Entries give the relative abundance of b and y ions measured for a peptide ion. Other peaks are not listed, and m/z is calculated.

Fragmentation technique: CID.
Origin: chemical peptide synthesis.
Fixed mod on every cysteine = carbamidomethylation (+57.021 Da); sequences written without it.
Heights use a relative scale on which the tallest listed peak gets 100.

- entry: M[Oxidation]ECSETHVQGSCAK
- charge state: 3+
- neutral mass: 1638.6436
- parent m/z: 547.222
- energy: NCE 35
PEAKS
218.150 | 1 [y2]
277.085 | 7 [b2]
325.650 | 2 [y6++]
375.184 | 5 [y7++]
378.181 | 2 [y3]
437.116 | 7 [b3]
443.714 | 6 [y8++]
446.152 | 10 [b7++]
465.213 | 1 [y4]
494.237 | 38 [y9++]
495.686 | 11 [b8++]
522.234 | 13 [y5]
524.148 | 4 [b4]
558.759 | 3 [y10++]
559.716 | 2 [b9++]
588.226 | 1 [b10++]
602.275 | 38 [y11++]
650.293 | 16 [y6]
653.191 | 4 [b5]
682.290 | 100 [y12++]
711.758 | 2 [b12++]
746.811 | 19 [y13++]
747.276 | 19 [b13++]
749.361 | 7 [y7]
754.238 | 2 [b6]
886.420 | 1 [y8]
891.297 | 2 [b7]
987.468 | 1 [y9]
990.366 | 1 [b8]

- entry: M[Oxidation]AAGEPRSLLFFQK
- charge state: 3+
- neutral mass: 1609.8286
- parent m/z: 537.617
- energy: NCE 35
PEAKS
219.080 | 11 [b2]
275.171 | 1 [y2]
285.158 | 1 [y4++]
290.117 | 5 [b3]
341.700 | 2 [y5++]
347.138 | 1 [b4]
365.171 | 1 [b7++]
398.242 | 1 [y6++]
422.240 | 3 [y3]
465.229 | 3 [b9++]
476.181 | 11 [b5]
568.335 | 100 [y9++]
569.308 | 14 [y4]
573.234 | 1 [b6]
595.305 | 4 [b11++]
632.856 | 3 [y10++]
661.367 | 52 [y11++]
668.840 | 2 [b12++]
682.392 | 5 [y5]
696.885 | 84 [y12++]
729.335 | 1 [b7]
732.404 | 16 [y13++]
732.869 | 16 [b13++]
795.476 | 1 [y6]
816.367 | 1 [b8]
882.508 | 1 [y7]
929.451 | 1 [b9]
1042.535 | 1 [b10]
1135.662 | 1 [y9]
1189.603 | 1 [b11]
1336.672 | 1 [b12]

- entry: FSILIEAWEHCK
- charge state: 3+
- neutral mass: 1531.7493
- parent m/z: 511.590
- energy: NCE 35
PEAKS
147.113 | 1 [y1]
235.108 | 10 [b2]
287.126 | 1 [y4++]
307.143 | 2 [y2]
348.192 | 2 [b3]
380.166 | 1 [y5++]
415.684 | 3 [y6++]
444.202 | 2 [y3]
461.276 | 3 [b4]
480.206 | 6 [y7++]
536.748 | 14 [y8++]
573.245 | 1 [y4]
574.360 | 1 [b5]
593.290 | 44 [y9++]
613.814 | 1 [b10++]
649.832 | 100 [y10++]
693.348 | 43 [y11++]
693.829 | 43 [b11++]
703.403 | 1 [b6]
759.324 | 1 [y5]
774.440 | 1 [b7]
830.361 | 1 [y6]
959.404 | 1 [y7]
960.519 | 1 [b8]
1072.488 | 1 [y8]
1089.562 | 1 [b9]
1185.572 | 1 [y9]
1226.620 | 1 [b10]

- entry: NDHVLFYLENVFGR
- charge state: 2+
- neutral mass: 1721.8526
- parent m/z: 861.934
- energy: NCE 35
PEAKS
367.136 | 16 [b3]
379.209 | 8 [y3]
445.214 | 1 [b7++]
466.204 | 26 [b4]
478.277 | 4 [y4]
499.259 | 1 [y8++]
566.277 | 1 [b9++]
579.289 | 25 [b5]
592.320 | 17 [y5]
623.299 | 1 [b10++]
629.335 | 1 [y10++]
721.363 | 24 [y6]
726.357 | 36 [b6]
746.367 | 1 [b12++]
747.399 | 35 [y12++]
834.447 | 39 [y7]
889.420 | 18 [b7]
997.510 | 62 [y8]
1002.504 | 15 [b8]
1131.547 | 11 [b9]
1144.579 | 74 [y9]
1245.590 | 4 [b10]
1257.663 | 100 [y10]
1344.658 | 10 [b11]
1356.731 | 26 [y11]
1491.727 | 9 [b12]
1493.790 | 1 [y12]
1548.748 | 2 [b13]
1608.817 | 1 [y13]

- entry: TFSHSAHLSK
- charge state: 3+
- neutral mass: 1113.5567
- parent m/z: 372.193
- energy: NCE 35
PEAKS
147.113 | 3 [y1]
174.118 | 1 [y3++]
234.145 | 3 [y2]
237.111 | 1 [b4++]
242.648 | 3 [y4++]
249.123 | 11 [b2]
278.166 | 1 [y5++]
280.627 | 1 [b5++]
321.682 | 5 [y6++]
336.155 | 4 [b3]
347.229 | 7 [y3]
384.675 | 5 [b7++]
390.212 | 13 [y7++]
433.728 | 100 [y8++]
441.217 | 4 [b8++]
473.214 | 2 [b4]
484.288 | 8 [y4]
507.262 | 24 [y9++]
555.325 | 2 [y5]
560.246 | 1 [b5]
631.283 | 1 [b6]
642.357 | 6 [y6]
768.342 | 1 [b7]
779.416 | 1 [y7]

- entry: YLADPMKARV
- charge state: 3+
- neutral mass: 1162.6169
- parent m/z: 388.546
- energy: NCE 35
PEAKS
118.086 | 1 [y1]
173.116 | 1 [y3++]
237.163 | 1 [y4++]
274.187 | 1 [y2]
277.155 | 13 [b2]
302.684 | 1 [y5++]
345.224 | 1 [y3]
348.192 | 1 [b3]
351.210 | 37 [y6++]
408.723 | 1 [y7++]
410.207 | 1 [b7++]
444.242 | 100 [y8++]
463.219 | 9 [b4]
473.319 | 1 [y4]
500.784 | 22 [y9++]
523.776 | 1 [b9++]
560.271 | 1 [b5]
604.360 | 1 [y5]
691.312 | 1 [b6]
701.413 | 1 [y6]
816.440 | 1 [y7]
819.407 | 1 [b7]
887.477 | 1 [y8]

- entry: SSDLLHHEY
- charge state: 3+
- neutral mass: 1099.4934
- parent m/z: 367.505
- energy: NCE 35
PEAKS
175.071 | 10 [b2]
182.081 | 4 [y1]
290.098 | 1 [b3]
293.124 | 5 [y4++]
311.124 | 2 [y2]
327.166 | 1 [b6++]
349.666 | 3 [y5++]
395.696 | 4 [b7++]
403.182 | 1 [b4]
406.208 | 7 [y6++]
448.183 | 1 [y3]
460.217 | 10 [b8++]
463.722 | 100 [y7++]
507.238 | 46 [y8++]
516.266 | 1 [b5]
585.242 | 3 [y4]
653.325 | 1 [b6]
698.326 | 1 [y5]
790.384 | 1 [b7]
811.410 | 1 [y6]

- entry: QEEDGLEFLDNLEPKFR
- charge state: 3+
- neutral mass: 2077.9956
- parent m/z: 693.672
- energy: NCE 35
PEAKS
258.108 | 2 [b2]
274.171 | 6 [y4++]
322.187 | 3 [y2]
338.692 | 2 [y5++]
387.151 | 2 [b3]
395.235 | 2 [y6++]
450.282 | 2 [y3]
452.256 | 21 [y7++]
502.178 | 1 [b4]
509.769 | 19 [y8++]
547.335 | 26 [y4]
559.199 | 1 [b5]
566.311 | 33 [y9++]
639.846 | 100 [y10++]
672.284 | 1 [b6]
676.378 | 19 [y5]
704.367 | 99 [y11++]
760.909 | 23 [y12++]
789.420 | 76 [y13++]
789.462 | 76 [y6]
801.326 | 1 [b7]
846.933 | 43 [y14++]
879.415 | 1 [b15++]
903.505 | 7 [y7]
911.455 | 45 [y15++]
948.395 | 1 [b8]
975.976 | 3 [y16++]
1018.532 | 6 [y8]
1061.479 | 1 [b9]
1131.616 | 1 [y9]
1176.505 | 1 [b10]
1278.684 | 1 [y10]
1290.548 | 1 [b11]
1403.633 | 1 [b12]
1407.727 | 1 [y11]
1532.675 | 1 [b13]

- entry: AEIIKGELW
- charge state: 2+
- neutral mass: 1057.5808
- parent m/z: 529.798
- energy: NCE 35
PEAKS
201.087 | 39 [b2]
205.097 | 40 [y1]
278.179 | 1 [b5++]
314.171 | 32 [b3]
318.181 | 15 [y2]
371.211 | 1 [b7++]
427.255 | 40 [b4]
429.758 | 34 [y7++]
447.224 | 1 [y3]
494.279 | 2 [y8++]
504.245 | 28 [y4]
555.350 | 13 [b5]
612.372 | 1 [b6]
632.340 | 33 [y5]
741.414 | 19 [b7]
745.424 | 69 [y6]
854.498 | 100 [b8]
858.508 | 100 [y7]
987.551 | 1 [y8]

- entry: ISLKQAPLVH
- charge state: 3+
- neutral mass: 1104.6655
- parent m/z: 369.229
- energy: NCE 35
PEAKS
128.076 | 1 [y2++]
156.077 | 5 [y1]
201.123 | 8 [b2]
233.145 | 24 [y4++]
255.145 | 2 [y2]
268.663 | 2 [y5++]
285.684 | 1 [b5++]
314.207 | 1 [b3]
321.203 | 16 [b6++]
332.692 | 1 [y6++]
396.740 | 4 [y7++]
426.271 | 1 [b8++]
442.302 | 2 [b4]
453.282 | 45 [y8++]
465.282 | 37 [y4]
475.805 | 1 [b9++]
496.798 | 100 [y9++]
536.319 | 3 [y5]
570.361 | 2 [b5]
641.398 | 8 [b6]
664.378 | 2 [y6]
738.451 | 1 [b7]
792.473 | 1 [y7]
851.535 | 1 [b8]

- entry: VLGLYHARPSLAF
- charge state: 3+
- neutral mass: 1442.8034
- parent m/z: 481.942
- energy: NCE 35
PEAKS
166.086 | 1 [y1]
213.160 | 5 [b2]
237.123 | 1 [y2]
270.181 | 1 [b3]
342.197 | 1 [b6++]
350.207 | 1 [y3]
377.716 | 1 [b7++]
381.219 | 1 [y7++]
383.265 | 1 [b4]
437.239 | 3 [y4]
449.748 | 1 [y8++]
455.767 | 1 [b8++]
504.293 | 1 [b9++]
531.280 | 1 [y9++]
534.292 | 2 [y5]
546.329 | 1 [b5]
547.809 | 1 [b10++]
587.822 | 1 [y10++]
604.351 | 3 [b11++]
616.333 | 100 [y11++]
639.870 | 11 [b12++]
672.875 | 19 [y12++]
683.388 | 1 [b6]
690.393 | 1 [y6]
754.425 | 1 [b7]
761.430 | 1 [y7]
898.489 | 1 [y8]
910.526 | 1 [b8]
1061.553 | 1 [y9]

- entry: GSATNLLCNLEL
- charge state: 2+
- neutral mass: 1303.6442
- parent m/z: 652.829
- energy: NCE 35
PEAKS
216.098 | 1 [b3]
261.145 | 13 [y2]
317.146 | 8 [b4]
374.229 | 11 [y3]
431.188 | 13 [b5]
488.271 | 25 [y4]
544.273 | 76 [b6]
648.302 | 1 [y5]
657.357 | 13 [b7]
761.386 | 100 [y6]
817.387 | 31 [b8]
874.470 | 20 [y7]
931.430 | 14 [b9]
988.513 | 13 [y8]
1044.514 | 41 [b10]
1089.561 | 4 [y9]
1160.598 | 1 [y10]
1173.557 | 38 [b11]
1247.630 | 1 [y11]

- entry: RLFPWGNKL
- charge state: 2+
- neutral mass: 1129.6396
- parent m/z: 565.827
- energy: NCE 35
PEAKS
216.134 | 1 [y4++]
260.197 | 8 [y2]
270.192 | 7 [b2]
309.174 | 1 [y5++]
374.240 | 2 [y3]
379.211 | 1 [b6++]
417.261 | 100 [b3]
431.235 | 8 [y7++]
431.261 | 8 [y4]
436.232 | 1 [b7++]
487.777 | 3 [y8++]
500.280 | 11 [b8++]
514.314 | 8 [b4]
617.341 | 2 [y5]
700.393 | 50 [b5]
714.393 | 30 [y6]
757.414 | 27 [b6]
861.462 | 3 [y7]
871.457 | 48 [b7]
974.546 | 2 [y8]
999.552 | 8 [b8]